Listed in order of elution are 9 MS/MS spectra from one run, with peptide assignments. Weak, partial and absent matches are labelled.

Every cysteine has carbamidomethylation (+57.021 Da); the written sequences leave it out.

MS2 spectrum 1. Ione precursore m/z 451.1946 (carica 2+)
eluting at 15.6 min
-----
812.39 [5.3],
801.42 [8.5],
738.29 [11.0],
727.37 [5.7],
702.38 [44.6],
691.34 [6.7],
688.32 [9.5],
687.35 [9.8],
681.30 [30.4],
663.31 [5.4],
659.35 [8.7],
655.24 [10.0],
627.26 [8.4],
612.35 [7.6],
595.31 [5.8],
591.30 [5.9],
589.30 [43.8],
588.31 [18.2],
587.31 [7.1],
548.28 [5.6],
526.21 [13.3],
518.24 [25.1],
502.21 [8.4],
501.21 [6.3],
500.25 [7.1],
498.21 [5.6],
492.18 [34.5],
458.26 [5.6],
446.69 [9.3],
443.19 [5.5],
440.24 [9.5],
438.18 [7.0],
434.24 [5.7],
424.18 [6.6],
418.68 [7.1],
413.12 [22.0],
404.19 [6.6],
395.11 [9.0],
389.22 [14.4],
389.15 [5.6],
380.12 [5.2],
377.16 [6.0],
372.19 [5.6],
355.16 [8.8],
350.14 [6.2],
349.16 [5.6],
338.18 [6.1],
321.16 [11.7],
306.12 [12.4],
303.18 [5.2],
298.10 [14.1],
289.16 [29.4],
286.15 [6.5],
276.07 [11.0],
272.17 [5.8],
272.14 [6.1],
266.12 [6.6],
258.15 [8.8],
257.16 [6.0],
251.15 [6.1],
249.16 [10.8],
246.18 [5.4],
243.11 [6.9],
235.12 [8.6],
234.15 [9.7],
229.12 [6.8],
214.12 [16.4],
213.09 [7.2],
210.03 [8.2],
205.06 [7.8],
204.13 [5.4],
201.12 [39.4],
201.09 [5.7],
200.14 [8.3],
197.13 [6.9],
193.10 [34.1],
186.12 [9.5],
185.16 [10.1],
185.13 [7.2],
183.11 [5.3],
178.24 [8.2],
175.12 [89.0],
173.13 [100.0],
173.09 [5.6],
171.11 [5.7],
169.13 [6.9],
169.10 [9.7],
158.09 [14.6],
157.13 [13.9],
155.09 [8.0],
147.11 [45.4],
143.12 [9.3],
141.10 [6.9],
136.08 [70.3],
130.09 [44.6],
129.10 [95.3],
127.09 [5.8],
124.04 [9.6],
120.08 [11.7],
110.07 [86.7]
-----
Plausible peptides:
1. GYYNDNR, 0.85
Calculated mass: 900.3726 Da; Order not shown by the fragments: G1-Y2, Y3-N4
Peak annotations: 136.08 Imm-Y, 158.09 y1-17, 175.12 y1, 193.10 a2, 272.14 y2-17, 289.16 y2, 404.19 y3, 681.30 y5
Probably mixed in: HCDLPDHQLSK (3+, m/z 450.55): 147.11 y1, 234.15 y2, 298.10 b2, 413.12 b3, 526.21 b4, 612.35 y5, 738.29 b6

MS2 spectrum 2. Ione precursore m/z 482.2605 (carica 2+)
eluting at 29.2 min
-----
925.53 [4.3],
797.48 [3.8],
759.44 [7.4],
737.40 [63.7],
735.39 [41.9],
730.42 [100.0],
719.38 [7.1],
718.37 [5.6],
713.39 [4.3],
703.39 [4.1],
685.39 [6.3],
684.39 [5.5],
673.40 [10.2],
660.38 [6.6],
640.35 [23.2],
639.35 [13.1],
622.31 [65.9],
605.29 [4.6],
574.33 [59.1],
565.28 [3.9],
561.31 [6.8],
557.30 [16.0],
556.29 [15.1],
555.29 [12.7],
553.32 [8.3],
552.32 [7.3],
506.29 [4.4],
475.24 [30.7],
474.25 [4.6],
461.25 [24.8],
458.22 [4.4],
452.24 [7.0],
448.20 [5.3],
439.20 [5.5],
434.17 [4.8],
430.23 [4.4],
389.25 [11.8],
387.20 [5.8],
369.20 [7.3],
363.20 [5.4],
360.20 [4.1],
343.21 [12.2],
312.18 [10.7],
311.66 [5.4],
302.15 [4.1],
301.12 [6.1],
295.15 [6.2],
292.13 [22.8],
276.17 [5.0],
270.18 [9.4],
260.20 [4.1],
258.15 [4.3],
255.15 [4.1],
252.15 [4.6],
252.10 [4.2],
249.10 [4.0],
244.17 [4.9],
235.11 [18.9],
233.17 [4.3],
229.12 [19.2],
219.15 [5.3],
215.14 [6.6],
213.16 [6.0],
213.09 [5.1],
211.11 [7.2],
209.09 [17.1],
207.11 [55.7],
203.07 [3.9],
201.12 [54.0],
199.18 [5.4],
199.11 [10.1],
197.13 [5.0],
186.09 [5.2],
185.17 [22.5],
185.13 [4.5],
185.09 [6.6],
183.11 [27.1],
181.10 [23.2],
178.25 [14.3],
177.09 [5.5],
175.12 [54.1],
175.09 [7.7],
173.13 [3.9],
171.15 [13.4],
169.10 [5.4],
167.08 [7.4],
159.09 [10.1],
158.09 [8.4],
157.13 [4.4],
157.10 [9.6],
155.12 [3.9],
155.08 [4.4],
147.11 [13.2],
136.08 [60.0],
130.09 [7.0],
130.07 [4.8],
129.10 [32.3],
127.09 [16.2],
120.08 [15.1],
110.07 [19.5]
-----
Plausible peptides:
1. EVIFYHR, 0.75
Peak annotations: 110.07 Imm-H, 120.08 Imm-F, 136.08 Imm-Y, 158.09 y1-17, 175.12 y1, 201.12 a2, 211.11 b2-18, 229.12 b2, 295.15 y2-17, 311.66 y4^2, 312.18 y2, 448.20 int. FYH, 458.22 y3-17, 475.24 y3, 605.29 y4-17, 622.31 y4, 718.37 y5-17, 735.39 y5
Probably mixed in: AYGVLTNAR (2+, m/z 482.76): 235.11 b2, 292.13 b3, 360.20 y3, 461.25 y4, 574.33 y5, 673.40 y6, 730.42 y7

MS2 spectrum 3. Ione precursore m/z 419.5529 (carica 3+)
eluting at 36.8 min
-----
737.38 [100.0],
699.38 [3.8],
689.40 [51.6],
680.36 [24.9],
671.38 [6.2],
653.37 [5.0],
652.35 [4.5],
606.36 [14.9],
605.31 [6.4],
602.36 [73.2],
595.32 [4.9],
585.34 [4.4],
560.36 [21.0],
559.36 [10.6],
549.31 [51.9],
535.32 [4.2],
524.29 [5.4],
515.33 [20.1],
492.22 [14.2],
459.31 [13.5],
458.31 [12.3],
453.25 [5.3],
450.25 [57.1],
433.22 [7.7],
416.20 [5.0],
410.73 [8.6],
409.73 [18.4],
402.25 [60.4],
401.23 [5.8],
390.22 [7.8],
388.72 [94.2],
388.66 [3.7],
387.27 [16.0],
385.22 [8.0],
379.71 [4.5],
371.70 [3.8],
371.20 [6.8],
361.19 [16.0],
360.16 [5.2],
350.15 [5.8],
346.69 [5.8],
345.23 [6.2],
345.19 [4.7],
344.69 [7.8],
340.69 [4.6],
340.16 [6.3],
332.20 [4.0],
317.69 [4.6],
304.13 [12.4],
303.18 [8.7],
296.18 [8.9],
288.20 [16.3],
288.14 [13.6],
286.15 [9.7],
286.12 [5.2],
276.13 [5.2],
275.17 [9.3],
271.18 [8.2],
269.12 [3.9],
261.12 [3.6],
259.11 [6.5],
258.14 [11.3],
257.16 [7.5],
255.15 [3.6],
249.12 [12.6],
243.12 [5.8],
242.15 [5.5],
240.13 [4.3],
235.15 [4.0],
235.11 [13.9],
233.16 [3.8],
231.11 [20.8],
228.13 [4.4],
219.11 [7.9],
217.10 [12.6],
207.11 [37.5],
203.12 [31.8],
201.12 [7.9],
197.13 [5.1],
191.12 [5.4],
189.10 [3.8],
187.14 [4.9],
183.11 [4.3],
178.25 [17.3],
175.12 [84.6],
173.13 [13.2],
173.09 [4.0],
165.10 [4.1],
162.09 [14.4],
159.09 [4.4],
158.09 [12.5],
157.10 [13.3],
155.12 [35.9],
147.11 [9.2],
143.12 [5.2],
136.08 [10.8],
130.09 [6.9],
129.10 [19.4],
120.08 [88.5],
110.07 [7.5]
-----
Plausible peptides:
1. TTHLAQLMADR, 0.75
Peak annotations: 110.07 Imm-H, 158.09 y1-17, 175.12 y1, 340.16 b3, 361.19 y3, 450.25 y8-18^2, 453.25 b4, 492.22 y4, 524.29 b5, 605.31 y5, 652.35 b6

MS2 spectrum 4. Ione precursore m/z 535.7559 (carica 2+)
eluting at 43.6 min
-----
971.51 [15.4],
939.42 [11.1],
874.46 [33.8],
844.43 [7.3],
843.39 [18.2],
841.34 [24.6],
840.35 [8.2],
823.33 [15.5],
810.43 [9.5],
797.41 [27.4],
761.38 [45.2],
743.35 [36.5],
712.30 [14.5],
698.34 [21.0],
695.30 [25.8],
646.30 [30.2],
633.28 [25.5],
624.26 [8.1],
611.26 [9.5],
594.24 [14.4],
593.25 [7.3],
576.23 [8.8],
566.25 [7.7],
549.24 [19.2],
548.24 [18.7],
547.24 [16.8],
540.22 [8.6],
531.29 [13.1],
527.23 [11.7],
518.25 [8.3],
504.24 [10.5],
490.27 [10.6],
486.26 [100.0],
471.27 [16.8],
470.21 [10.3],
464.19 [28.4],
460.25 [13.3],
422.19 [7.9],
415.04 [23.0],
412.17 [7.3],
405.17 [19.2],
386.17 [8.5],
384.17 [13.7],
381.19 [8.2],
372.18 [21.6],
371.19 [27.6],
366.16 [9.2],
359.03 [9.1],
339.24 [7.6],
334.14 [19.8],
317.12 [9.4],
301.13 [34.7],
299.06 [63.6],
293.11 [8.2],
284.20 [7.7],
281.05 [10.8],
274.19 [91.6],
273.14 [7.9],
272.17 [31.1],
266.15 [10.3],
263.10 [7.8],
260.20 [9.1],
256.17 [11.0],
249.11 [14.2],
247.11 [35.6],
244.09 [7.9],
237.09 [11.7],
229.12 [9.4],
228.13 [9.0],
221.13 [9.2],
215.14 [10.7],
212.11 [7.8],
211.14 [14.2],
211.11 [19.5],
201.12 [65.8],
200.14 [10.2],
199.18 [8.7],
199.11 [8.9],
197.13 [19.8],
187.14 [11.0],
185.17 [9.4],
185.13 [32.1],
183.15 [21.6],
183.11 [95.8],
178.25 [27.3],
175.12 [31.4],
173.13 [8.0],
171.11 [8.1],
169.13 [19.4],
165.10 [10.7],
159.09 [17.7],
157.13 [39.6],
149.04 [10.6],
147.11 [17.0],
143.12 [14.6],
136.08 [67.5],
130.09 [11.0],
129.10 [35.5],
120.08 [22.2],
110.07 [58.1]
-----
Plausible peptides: no reliable match

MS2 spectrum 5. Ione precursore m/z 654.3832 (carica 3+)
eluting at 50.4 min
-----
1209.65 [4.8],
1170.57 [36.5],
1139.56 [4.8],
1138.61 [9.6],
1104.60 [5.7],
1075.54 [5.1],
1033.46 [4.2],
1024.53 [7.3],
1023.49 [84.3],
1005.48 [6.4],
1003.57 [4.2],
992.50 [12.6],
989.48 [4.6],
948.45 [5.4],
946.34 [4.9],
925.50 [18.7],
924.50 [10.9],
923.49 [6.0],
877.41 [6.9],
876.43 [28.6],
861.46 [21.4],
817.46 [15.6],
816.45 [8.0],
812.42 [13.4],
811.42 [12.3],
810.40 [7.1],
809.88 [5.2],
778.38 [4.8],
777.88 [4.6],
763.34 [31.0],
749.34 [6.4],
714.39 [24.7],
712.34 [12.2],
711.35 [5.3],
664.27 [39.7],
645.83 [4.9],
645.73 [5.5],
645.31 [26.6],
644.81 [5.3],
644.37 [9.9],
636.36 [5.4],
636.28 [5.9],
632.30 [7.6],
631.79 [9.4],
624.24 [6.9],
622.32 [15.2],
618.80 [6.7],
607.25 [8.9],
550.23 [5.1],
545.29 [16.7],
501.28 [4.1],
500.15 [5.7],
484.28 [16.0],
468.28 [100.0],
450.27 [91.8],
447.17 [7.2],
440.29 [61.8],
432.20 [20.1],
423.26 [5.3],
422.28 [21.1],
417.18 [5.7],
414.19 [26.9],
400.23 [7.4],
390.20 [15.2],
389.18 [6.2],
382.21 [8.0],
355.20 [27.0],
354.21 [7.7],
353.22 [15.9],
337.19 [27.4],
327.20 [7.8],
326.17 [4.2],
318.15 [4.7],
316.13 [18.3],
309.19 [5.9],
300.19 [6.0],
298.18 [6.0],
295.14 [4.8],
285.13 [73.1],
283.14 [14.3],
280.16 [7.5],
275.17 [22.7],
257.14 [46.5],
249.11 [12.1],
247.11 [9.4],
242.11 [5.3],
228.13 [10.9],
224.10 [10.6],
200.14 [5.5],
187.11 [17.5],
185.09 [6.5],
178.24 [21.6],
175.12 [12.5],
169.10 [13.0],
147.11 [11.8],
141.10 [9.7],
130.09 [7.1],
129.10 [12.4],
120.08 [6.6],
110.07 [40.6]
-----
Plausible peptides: unassigned

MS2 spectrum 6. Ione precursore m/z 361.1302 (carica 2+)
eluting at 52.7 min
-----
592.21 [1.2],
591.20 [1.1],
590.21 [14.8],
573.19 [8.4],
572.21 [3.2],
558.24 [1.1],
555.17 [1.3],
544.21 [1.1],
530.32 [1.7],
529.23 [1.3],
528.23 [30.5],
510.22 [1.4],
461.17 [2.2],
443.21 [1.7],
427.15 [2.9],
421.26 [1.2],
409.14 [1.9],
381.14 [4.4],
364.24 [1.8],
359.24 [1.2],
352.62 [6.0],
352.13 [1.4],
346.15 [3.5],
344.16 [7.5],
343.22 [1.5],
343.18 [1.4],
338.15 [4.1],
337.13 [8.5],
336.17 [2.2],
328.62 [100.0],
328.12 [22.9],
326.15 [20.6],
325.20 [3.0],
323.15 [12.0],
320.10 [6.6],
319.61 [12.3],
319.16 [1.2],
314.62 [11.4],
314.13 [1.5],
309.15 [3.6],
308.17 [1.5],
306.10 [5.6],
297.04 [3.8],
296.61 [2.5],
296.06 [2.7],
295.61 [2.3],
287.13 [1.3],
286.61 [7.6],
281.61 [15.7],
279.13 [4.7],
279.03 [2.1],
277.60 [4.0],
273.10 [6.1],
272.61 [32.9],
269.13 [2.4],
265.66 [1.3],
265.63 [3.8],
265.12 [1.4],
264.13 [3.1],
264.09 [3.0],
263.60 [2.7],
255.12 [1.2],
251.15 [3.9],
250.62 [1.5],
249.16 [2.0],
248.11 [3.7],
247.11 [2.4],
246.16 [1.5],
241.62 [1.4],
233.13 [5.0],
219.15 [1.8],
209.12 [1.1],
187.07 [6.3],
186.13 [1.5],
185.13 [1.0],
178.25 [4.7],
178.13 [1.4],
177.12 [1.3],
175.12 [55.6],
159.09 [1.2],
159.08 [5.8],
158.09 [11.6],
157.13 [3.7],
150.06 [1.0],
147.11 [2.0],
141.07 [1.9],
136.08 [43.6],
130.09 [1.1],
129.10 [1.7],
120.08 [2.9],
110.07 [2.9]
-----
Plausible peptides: no peptide assigned

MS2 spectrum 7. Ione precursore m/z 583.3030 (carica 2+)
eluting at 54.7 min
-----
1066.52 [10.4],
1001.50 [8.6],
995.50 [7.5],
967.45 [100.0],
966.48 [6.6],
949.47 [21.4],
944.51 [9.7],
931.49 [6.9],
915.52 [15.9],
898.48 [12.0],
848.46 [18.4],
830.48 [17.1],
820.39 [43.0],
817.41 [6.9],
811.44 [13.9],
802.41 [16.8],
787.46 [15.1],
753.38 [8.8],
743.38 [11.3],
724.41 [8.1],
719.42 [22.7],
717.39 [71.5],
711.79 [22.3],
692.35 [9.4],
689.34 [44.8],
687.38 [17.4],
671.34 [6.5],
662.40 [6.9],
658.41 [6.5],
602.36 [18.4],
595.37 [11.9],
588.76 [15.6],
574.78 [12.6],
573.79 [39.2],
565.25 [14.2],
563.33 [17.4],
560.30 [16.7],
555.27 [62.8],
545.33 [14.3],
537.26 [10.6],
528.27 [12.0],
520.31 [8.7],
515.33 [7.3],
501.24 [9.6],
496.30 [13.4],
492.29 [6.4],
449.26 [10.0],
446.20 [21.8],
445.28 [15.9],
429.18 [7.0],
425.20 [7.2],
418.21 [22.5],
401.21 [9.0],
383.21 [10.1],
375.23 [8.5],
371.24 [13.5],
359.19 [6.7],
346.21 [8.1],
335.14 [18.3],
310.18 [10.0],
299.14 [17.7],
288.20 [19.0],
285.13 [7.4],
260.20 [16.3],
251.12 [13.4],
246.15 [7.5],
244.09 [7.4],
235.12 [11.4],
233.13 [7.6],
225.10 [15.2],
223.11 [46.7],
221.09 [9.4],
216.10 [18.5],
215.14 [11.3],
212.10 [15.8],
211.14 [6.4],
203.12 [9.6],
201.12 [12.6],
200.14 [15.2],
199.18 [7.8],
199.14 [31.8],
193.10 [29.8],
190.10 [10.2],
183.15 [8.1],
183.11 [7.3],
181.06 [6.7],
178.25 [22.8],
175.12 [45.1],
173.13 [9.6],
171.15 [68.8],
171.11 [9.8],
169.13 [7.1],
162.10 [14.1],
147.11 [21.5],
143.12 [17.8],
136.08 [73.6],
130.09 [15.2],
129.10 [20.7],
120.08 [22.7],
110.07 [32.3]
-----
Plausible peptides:
1. VVFMEDGQLK, 0.50
2. VVFMEDGQIK, 0.50
Peak annotations (top candidate): 120.08 Imm-F, 129.10 y1-18, 130.09 y1-17, 147.11 y1, 171.15 a2, 199.14 b2, 260.20 y2, 346.21 b3, 445.28 y4, 560.30 y5, 574.78 precursor-17^2, 671.34 y6-18, 689.34 y6, 820.39 y7, 967.45 y8, 1066.52 y9
Probably mixed in: GYNIDSLAVGR (2+, m/z 582.80): 175.12 y1, 221.09 b2, 335.14 b3, 602.36 y6, 717.39 y7, 830.48 y8, 944.51 y9

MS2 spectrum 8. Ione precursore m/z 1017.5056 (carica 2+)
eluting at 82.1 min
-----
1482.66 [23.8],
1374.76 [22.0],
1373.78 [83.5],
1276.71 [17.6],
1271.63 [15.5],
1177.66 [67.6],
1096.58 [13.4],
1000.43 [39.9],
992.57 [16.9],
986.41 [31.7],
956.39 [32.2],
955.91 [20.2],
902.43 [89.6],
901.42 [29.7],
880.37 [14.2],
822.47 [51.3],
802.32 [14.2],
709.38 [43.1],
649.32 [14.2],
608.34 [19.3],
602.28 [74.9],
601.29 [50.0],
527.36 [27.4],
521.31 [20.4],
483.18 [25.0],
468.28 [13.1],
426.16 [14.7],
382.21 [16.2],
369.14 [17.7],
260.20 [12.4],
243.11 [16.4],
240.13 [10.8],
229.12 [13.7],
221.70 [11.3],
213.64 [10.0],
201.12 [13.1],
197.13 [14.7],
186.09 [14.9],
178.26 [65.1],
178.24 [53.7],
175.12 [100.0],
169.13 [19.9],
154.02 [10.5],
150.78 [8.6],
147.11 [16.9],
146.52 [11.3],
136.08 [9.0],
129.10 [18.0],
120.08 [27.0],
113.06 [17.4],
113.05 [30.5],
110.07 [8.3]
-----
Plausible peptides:
1. EEQGGCPVGQAVITSGGFLK, 0.99
Calculated mass: 2032.9888 Da; Order not shown by the fragments: E1-C6, G9-Q10, A11-V12, G16-F18
Peak annotations: 120.08 Imm-F, 129.10 y1-18, 147.11 y1, 243.11 int. QGG, 260.20 y2, 369.14 b3-18, 382.21 int. PVGQ, 426.16 b4-18, 483.18 b5-18, 521.31 y5, 608.34 y6, 709.38 y7, 822.47 y8, 992.57 y10, 1177.66 y12, 1276.71 y13, 1373.78 y14

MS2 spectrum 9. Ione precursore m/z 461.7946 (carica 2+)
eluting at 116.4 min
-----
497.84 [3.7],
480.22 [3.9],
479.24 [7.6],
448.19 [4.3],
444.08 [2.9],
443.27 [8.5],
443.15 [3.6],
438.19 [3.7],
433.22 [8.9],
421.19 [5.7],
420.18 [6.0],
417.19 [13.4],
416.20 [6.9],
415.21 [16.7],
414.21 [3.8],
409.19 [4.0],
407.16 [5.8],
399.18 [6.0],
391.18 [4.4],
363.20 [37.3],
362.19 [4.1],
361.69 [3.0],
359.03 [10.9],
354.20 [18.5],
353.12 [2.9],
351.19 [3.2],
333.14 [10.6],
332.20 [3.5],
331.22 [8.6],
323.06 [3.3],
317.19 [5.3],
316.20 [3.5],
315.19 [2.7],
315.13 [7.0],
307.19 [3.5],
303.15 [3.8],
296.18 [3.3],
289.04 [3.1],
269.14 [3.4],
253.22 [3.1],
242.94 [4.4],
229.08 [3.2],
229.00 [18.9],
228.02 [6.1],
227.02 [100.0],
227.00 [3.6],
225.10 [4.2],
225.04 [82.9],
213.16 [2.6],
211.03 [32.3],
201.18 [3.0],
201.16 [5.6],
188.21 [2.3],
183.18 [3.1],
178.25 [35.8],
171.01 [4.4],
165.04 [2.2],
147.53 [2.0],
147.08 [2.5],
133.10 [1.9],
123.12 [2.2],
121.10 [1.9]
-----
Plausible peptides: not identified

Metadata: Material from Moorella thermoacetica ATCC 39073 was analysed. Proteins extracted with 1% SDS and 8 M urea, sonicated, trypsin digested, C18 spin column cleanup; EASY-nano-LC 1200 coupled to Orbitrap Fusion Lumos, DDA, label-free. Sample conditions: strain: ATCC 39073. Digested with trypsin. Setup: Orbitrap Fusion Lumos, HCD.